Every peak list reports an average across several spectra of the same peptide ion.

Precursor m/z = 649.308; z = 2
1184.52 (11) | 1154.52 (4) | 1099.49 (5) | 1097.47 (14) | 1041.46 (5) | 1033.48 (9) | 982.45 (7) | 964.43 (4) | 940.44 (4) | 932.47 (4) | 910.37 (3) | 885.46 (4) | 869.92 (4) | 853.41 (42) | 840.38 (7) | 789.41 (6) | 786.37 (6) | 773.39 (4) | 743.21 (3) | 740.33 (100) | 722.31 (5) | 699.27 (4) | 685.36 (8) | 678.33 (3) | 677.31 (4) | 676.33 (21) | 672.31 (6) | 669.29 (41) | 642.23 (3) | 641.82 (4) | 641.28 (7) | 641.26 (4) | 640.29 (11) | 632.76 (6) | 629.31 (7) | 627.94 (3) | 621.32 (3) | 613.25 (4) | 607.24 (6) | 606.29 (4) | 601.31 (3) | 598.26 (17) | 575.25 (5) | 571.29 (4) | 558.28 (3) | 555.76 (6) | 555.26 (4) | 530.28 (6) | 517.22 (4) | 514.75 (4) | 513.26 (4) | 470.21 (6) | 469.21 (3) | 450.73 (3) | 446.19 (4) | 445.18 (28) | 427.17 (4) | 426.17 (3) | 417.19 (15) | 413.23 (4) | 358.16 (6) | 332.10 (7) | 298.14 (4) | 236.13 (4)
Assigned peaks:
y3: 469.21
y4: 598.26
y5: 669.29
y6: 740.33
y7: 853.41
y8: 982.45
y9: 1097.47
y10: 1184.52
b4: 445.18
b5: 558.28
b6: 629.31
y6-CH4SO: 676.33
y6-H2O: 722.31
y7-CH4SO: 789.41
y8-H2O: 964.43
y9-CH4SO: 1033.48
b3-H2O: 298.14
b4-H2O: 427.17
a4: 417.19
a5: 530.28
a6: 601.31
precursor-H2O++: 640.29
SDE internal: 332.10
DEI internal: 358.16
Peptide: LSDEIAAEM[+15.9949]FR [0.99]
Molecular formula: C55H88N14O20S
Bond coverage: 8 of 10
Stretches of unproven order: M9-R11

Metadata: Source species: Zea mays. The data were collected using CID fragmentation.